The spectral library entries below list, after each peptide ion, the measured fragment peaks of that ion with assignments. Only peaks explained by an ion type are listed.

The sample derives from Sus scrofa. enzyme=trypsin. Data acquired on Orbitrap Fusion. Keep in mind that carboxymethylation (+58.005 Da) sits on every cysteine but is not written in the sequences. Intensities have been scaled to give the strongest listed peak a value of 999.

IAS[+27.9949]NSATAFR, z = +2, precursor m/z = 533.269
120.081 35 imm F
145.098 49 internal AT-CO
157.135 455 a2
173.093 87 internal AT
175.120 120 y1
185.130 299 b2
202.084 20 internal NS
300.158 51 b3
305.163 34 y2-NH3
322.190 42 y2
376.204 20 y3-NH3
393.228 84 y3
494.276 244 y4
565.314 261 y5
634.336 20 y6-H2O
652.346 230 y6
749.363 36 y7-NH3
766.389 167 y7
863.408 108 y8-H2O
864.398 166 y8-NH3
881.417 999 y8
934.440 21 y9-H2O
935.430 97 y9-NH3
952.453 606 y9
Conf.: 0.90